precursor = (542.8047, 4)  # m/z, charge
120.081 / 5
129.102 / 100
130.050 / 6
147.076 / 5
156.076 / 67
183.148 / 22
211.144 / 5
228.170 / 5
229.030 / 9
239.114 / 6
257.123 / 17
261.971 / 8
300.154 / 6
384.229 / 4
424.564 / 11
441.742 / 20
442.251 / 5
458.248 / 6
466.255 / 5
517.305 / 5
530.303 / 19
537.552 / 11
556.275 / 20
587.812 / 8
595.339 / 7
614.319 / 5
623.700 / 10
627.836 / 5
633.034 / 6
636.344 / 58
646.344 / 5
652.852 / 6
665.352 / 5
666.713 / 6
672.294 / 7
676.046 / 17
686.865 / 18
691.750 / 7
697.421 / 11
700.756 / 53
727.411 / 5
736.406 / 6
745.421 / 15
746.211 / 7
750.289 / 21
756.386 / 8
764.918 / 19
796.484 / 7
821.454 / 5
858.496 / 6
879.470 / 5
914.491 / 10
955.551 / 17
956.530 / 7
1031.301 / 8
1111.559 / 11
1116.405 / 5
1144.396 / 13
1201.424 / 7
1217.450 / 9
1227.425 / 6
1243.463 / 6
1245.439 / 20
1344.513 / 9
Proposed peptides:
- KVLADLGVTPDKITNSGQRR (high, 90%)
Mods: none | Formula: C92H162N30O30 | Theoretical neutral mass: 2167.2073 Da | Mass error: -8.1 ppm | Matched intensity: 26% | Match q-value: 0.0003 | Protein match: Protein kinase C epsilon type (PRKCE, Q02156) | Location: 301-320 | Order not fixed by the main ion series: K1-V2, A4-D5, I13-R20
Peak identities: 211.144 is b2-NH3, 228.170 is b2, 300.154 is internal LAD, 424.564 is y11 3+, 442.251 is y3-NH3, 458.248 is y12 3+, 466.255 is y8 2+, 530.303 is y9 2+, 587.812 is y10 2+, 627.836 is y11-NH3 2+, 636.344 is y11 2+, 686.865 is y12 2+, 697.421 is b7, 736.406 is y13 2+, 756.386 is y14-NH3 2+, 764.918 is y14 2+, 796.484 is b8, 821.454 is y15 2+, 914.491 is y17 2+

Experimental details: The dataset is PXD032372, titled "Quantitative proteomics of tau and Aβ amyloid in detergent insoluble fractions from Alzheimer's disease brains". The sample derives from Homo sapiens. Sample details: material: frontal cortex; clinical group: Alzheimer's disease. The enzyme used for digestion was Lys-N. Spectra were acquired by HCD fragmentation; the instrument was Orbitrap Eclipse.